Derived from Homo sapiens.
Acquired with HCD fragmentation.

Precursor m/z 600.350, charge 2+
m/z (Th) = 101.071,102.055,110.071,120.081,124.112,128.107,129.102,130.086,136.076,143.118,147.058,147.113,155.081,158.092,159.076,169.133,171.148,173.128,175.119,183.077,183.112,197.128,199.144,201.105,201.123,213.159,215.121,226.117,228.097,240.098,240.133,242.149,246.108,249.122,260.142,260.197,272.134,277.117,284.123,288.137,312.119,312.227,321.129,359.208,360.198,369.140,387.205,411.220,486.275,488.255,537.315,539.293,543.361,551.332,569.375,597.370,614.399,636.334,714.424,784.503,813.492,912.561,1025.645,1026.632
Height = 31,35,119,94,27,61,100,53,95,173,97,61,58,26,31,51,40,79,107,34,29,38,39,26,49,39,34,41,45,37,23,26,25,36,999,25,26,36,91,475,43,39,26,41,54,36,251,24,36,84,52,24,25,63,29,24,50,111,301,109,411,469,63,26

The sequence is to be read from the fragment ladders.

For the precursor at m/z 600.350 in charge state 2+, the neutral mass is 1198.685 Da.

y ions read from the C-terminal end; the starting point is water plus a proton (19.018):
y1 175.119: +156.101 = R
y3 360.198: +185.079 = tentatively A + N, or G + Q, order unknown
y4 488.255: +128.057 = Q
y6 714.424: +226.169 = perhaps L/I + L/I
y7 813.492: +99.068 = V
y8 912.561: +99.069 = V
y9 1025.645: +113.084 = L/I
Final y -> MH+: 174.05 = perhaps S + S

b ions, from the N-terminus, starting at a proton (1.007):
b2 288.137: +287.130 = tentatively M + R, or T + W, order unknown
b3 387.205: +99.068 = V
b4 486.275: +99.070 = V

Partial sequence: [gap 174.05]LVV[gap 226.169]Q[gap 185.079]R. L stands for leucine or isoleucine, which have the same mass.

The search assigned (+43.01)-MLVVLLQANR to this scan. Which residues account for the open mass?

- (+43.01)-M: calculated 174.046, observed 174.05
- LL: calculated 226.168, observed 226.169
- AN: calculated 185.080, observed 185.079
The peptide's calculated mass is 1198.686 Da.

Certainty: almost certain
Annotation: 175.119 (y1 +R); 360.198 (y3 +AN); 488.255 (y4 +Q); 714.424 (y6 +LL); 813.492 (y7 +V); 912.561 (y8 +V); 1025.645 (y9 +L); 288.137 (b2 +(+43.01)-ML); 387.205 (b3 +V); 486.275 (b4 +V); 158.092 (y1-NH3); 272.134 (y2-NH3); 147.058 (a1); 260.142 (a2); 359.208 (a3); 171.148 (int(VV-CO)); 199.144 (int(VV)); 213.159 (int(LV)); 242.149 (int(LQ)); 312.227 (int(LVV)); 101.071 (Q immonium)